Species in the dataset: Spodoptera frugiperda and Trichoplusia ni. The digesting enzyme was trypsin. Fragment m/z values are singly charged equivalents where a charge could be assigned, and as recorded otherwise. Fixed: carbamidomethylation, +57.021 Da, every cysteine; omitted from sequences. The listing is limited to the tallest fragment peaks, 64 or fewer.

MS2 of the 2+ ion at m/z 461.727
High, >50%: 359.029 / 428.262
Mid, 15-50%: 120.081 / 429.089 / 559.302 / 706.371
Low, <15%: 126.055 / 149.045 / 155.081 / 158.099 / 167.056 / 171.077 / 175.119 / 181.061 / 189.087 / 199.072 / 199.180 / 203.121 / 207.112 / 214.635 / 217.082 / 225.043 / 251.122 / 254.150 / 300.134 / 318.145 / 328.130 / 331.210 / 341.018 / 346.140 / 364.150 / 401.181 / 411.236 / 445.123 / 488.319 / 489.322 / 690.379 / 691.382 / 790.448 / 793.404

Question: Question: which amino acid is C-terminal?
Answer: R, that is, arginine.

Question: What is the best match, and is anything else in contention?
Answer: ESFMPGVR (high, 99%)

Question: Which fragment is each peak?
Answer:
  175.119 y1
  331.210 y3
  428.262 y4
  214.635 y4 2+
  559.302 y5
  706.371 y6
  793.404 y7
  217.082 b2
  364.150 b3
  411.236 y4-NH3
  199.072 b2-H2O
  346.140 b3-H2O
  189.087 a2
  155.081 int PG
  254.150 int PGV
  120.081 imm F

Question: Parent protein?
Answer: mRNA-capping enzyme (LOC113501037, A0A7E5WAY4, Trichoplusia ni), residues 236 to 243.

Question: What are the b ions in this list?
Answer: b2 and b3.